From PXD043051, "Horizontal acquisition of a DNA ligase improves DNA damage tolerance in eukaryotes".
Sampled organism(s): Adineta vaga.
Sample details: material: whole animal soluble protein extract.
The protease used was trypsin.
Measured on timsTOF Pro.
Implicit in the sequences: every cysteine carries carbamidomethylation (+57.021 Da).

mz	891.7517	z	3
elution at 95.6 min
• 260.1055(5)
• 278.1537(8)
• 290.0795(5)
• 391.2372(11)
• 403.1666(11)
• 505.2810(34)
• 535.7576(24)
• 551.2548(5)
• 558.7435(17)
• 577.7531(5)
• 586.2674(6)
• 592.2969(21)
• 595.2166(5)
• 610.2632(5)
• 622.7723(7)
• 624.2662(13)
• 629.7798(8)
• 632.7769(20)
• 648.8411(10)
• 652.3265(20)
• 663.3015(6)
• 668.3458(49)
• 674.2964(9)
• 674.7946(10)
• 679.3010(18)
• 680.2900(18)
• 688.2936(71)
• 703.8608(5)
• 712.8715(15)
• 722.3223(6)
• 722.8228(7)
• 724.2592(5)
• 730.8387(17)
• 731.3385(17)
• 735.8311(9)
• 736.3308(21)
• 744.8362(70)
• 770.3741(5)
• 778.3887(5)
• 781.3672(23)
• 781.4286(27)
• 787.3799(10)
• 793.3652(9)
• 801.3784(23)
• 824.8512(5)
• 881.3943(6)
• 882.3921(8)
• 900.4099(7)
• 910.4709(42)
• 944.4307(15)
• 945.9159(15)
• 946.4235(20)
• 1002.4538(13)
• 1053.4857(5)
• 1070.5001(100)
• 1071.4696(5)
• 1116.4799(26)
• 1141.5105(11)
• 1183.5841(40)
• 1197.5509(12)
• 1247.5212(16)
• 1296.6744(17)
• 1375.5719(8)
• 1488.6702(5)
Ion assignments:
652.3265,b6
781.3672,b7
944.4307,b8
1116.4799,b10
558.7435,b10²⁺
1247.5212,b11
624.2662,b11²⁺
1375.5719,b12
688.2936,b12²⁺
1488.6702,b13
744.8362,b13²⁺
801.3784,b14²⁺
881.3943,b15²⁺
945.9159,b16²⁺
770.3741,y12-H2O²⁺
1002.4538,y16-H2O²⁺
735.8311,b13-H2O²⁺
403.1666,internal ICE
946.4235,b16²⁺ M+1
Sequence: MVHNGIEYGDMQLICEVYNIM[+15.9949]K
Confidence: 90%
Theoretical neutral mass: 2672.2107 Da; Mass error: +8.4 ppm; Explained intensity: 36%; Backbone bonds with an ion: 10 of 21; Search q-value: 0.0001; Stretches of unproven order: M1-I6, G9-D10, V17-K22